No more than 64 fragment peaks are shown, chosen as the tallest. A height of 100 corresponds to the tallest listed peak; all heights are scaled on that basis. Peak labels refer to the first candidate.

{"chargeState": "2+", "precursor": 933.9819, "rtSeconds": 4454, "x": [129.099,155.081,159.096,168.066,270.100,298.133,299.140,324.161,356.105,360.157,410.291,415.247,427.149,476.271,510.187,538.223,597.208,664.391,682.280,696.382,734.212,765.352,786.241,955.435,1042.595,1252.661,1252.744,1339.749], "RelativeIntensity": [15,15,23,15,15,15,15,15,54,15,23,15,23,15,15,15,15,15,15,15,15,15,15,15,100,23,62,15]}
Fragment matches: [(476.271, "y4"), (1042.595, "y9"), (1252.744, "y11"), (1339.749, "y12"), (356.105, "b3"), (427.149, "b4"), (510.187, "b5-H2O"), (597.208, "b6-H2O"), (155.081, "int(PG)")]
Candidate: (-17.03)-QEDATSPLPGWIIESLK (high, 90%)
Modified residues: cyclisation to pyroglutamate on the N-terminus
Elemental formula: C85H131N19O28
Mass error: +4.4 ppm
Order not fixed by the main ion series: Q1-D3, P7-L8, P9-I13, E14-K17

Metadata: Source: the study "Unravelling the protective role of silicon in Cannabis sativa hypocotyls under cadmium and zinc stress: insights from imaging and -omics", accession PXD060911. Derived from Cannabis sativa. Recorded for this sample: material: hypocotyl; treatment: cadmium + silicon. Cleaved with trypsin. Run on TripleTOF 6600, fragmented with CID.